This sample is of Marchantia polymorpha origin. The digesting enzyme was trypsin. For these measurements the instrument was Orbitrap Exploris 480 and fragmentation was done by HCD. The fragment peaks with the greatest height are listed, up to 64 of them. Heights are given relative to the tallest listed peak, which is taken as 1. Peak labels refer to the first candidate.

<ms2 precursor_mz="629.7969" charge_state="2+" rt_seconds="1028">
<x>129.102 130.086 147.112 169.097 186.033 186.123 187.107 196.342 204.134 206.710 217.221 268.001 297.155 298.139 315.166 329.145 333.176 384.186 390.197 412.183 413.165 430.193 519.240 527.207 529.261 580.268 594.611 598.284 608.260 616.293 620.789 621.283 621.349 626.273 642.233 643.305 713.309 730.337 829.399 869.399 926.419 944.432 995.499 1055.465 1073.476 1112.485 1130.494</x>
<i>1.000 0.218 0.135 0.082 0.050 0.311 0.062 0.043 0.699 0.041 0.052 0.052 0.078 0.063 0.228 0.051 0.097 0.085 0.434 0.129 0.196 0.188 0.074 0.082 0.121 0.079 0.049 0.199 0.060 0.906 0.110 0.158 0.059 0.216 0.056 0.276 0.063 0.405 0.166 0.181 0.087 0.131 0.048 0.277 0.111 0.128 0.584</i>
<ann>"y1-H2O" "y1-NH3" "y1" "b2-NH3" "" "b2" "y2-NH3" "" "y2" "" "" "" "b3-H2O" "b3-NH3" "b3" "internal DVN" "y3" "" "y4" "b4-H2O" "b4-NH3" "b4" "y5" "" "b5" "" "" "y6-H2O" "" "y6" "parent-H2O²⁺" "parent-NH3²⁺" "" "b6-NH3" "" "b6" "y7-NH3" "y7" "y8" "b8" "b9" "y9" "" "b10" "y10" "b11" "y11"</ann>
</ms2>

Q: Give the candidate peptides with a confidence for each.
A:
1. KGEDVNPEGEGK	0.99

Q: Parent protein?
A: CBM20 domain-containing protein (Mp_7g15630, A0AAF6C015), residues 110 to 121; number of other genes with the same peptide: 1.

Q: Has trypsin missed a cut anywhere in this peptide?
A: Cleavage was missed after K1, for a total of 1.